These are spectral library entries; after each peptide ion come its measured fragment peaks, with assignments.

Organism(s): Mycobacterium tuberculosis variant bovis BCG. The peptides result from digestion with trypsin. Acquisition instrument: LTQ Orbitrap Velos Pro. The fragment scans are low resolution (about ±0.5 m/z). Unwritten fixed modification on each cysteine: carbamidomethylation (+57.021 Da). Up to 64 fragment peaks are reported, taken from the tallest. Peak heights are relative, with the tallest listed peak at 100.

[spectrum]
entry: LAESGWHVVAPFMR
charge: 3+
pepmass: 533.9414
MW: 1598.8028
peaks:
(157.14, 2) (185.10, 6) [b2] (275.74, 2) (314.16, 2) (401.30, 1)
(419.34, 2) (440.96, 3) [b8 2+] (476.52, 2) (478.98, 2) [y8 2+] (481.41, 1)
(490.25, 3) [b9 2+] (512.11, 2) (515.28, 1) (516.42, 3) (517.28, 1)
(519.97, 1) (522.05, 1) (525.50, 3) (550.34, 6) [y4] (551.36, 2) [y4 iso1]
(572.08, 3) [y9 2+] (600.46, 6) [y10 2+] (601.43, 1) (621.35, 6) [y5] (622.35, 2) [y5 iso1]
(644.10, 25) [y11 2+] (644.96, 4) (650.78, 1) (687.87, 5) (690.62, 1)
(699.57, 14) [y12-H2O 2+] (700.42, 4) (708.62, 100) [y12 2+] (709.37, 19) (720.45, 4) [y6]
(721.48, 1) [y6 iso1] (735.19, 2) (744.07, 26) [y13 2+] (744.86, 6)
Confidence: 99%

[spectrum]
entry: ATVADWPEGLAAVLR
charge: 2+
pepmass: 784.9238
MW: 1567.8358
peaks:
(288.29, 3) [y2] (347.28, 2) (440.31, 4) (458.31, 8) (521.31, 2)
(522.48, 2) (529.44, 6) [y5] (556.24, 3) (573.33, 100) (599.45, 3)
(608.54, 3) (616.40, 2) [a6] (626.24, 21) [b6-H2O] (627.40, 6) [b6-H2O iso1] (635.69, 4)
(644.34, 10) [b6] (649.45, 3) (670.15, 2) (691.39, 3) (698.99, 5)
(699.60, 5) (701.95, 3) (706.65, 7) (717.34, 3) (726.34, 3)
(727.14, 2) (734.45, 2) (740.41, 3) (741.26, 2) (749.81, 7)
(752.60, 3) (758.36, 3) (761.36, 2) (763.45, 3) (766.54, 8)
(767.38, 11) (768.41, 5) (769.63, 3) (772.52, 3) (775.61, 6)
(828.51, 4) [y8] (834.34, 4) (842.48, 2) (888.46, 2) (908.99, 3)
(925.58, 70) [y9] (926.59, 19) [y9 iso1] (950.53, 5) (954.71, 3) (994.90, 3)
(1013.10, 2) (1028.61, 2) (1029.59, 3) (1040.40, 5) [b10] (1099.60, 4)
(1100.54, 5) (1111.77, 19) [y10] (1112.60, 4) [y10 iso1] (1121.66, 4) (1226.66, 7) [y11]
(1227.67, 6) [y11 iso1] (1263.74, 3) [b13-H2O] (1281.90, 3) (1297.68, 2) [y12]
Confidence: 99%